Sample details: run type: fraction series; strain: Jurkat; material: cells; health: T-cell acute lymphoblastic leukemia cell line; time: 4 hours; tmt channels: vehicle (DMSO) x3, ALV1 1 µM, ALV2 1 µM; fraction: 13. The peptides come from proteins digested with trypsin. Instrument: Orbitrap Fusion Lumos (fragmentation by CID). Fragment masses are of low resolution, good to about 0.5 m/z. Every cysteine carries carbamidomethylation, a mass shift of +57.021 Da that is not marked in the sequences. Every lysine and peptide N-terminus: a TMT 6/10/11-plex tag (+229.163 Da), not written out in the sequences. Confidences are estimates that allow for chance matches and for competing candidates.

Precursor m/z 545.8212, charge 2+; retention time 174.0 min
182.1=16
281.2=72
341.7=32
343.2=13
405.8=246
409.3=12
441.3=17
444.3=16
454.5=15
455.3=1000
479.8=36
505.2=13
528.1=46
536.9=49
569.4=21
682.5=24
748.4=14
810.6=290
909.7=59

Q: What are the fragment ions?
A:
- 182.1: y1
- 281.2: y2
- 409.3: y3
- 569.4: b3
- 682.5: b4
- 810.6: b5
- 909.7: b6
- 536.9: p-H2O++

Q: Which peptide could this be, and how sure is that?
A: LPELQVY
P(correct): 0.99
Competing matches: none

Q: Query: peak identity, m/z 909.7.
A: m/z 909.7 = b6; the first 6 residues (LPELQV), charge 1+.

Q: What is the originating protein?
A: Surfeit locus protein 2 (SURF2, Q15527), residues 40 to 46.

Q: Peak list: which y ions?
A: y1, y2 and y3.